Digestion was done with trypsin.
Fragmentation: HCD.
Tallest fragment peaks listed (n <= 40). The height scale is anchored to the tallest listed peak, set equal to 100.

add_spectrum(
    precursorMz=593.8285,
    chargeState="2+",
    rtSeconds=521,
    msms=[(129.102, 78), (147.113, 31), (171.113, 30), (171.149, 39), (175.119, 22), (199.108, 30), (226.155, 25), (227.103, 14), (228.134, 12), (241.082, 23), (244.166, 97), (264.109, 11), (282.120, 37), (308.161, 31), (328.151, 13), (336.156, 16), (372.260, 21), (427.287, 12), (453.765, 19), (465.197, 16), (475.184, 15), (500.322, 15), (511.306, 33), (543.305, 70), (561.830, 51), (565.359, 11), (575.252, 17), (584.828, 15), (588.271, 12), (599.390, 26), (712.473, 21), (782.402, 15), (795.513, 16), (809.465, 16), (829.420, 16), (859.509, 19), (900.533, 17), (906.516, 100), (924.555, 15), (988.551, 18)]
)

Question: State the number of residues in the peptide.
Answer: 10 amino acid residues.

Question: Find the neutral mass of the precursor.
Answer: The neutral mass is 1185.642 Da, from (m/z − 1.00728) × 2.

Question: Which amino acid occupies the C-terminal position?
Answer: It is lysine (K).

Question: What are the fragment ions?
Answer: y2 (244.166), y1-H2O (129.102), y9 2+ (543.305), precursor-CH4SO 2+ (561.830), y9-CH4SO 2+ (511.306), y1 (147.113), b2 (199.108), a2 (171.113), y5 (599.390), y2-H2O (226.155), y3 (372.260), y6 (712.473), y7 (859.509), y8 (988.551), y7-CH4SO (795.513), y4 (500.322), precursor-H2O 2+ (584.828), b4 (475.184), y8-CH4SO (924.555), b3 (328.151), b5 (588.271)

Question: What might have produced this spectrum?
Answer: TPEM[+15.9949]IVQKPK
Estimated confidence: high, 99%